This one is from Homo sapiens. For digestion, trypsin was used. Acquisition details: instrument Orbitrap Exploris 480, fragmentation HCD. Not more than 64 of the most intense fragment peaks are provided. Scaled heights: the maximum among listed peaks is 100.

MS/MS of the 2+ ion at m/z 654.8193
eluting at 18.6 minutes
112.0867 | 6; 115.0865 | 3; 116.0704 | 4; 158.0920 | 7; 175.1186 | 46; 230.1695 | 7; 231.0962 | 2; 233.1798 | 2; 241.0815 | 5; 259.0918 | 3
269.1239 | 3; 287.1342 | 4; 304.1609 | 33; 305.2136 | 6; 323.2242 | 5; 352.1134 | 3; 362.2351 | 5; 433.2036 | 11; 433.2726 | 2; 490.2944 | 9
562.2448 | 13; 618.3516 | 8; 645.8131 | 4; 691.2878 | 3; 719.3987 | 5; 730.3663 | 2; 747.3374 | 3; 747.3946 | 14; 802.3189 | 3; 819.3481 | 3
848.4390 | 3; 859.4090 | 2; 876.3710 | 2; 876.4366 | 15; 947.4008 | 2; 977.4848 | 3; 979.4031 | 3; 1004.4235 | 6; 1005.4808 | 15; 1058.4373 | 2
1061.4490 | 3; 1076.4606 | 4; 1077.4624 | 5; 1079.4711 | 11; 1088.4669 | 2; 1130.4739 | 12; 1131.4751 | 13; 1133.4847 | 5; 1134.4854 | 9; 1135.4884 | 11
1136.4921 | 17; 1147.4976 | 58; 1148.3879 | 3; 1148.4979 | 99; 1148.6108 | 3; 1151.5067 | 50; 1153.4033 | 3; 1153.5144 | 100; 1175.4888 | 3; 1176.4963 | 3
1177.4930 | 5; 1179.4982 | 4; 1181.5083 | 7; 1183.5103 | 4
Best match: [+304.2071]-GQQEEEER
ID confidence: confident, 99%
PTMs: a TMTpro tag on the N-terminus
Formula: C46[13C]7H86N14[15N]2O22
Theoretical neutral mass: 1307.6278 Da
Mass error: -2.9 ppm
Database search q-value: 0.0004
From protein: DENN domain-containing protein 2D (DENND2D, Q9H6A0)
Protein positions: 88-95
Observed mass: 1307.624 Da
Annotated peaks:
ion	m/z
imm R-17	112.09
y1-17	158.09
y1	175.12
y2-17	287.13
y2	304.16
whole tag	305.21
b1	362.24
y3	433.20
b2	490.29
y4	562.24
b3	618.35
parent-18^2+	645.81
y5	691.29
a4	719.40
b4-17	730.37
b4	747.39
y6-17	802.32
y6	819.35
a5	848.44
b5-17	859.41
b5	876.44
y7	947.40
a6	977.48
b6	1005.48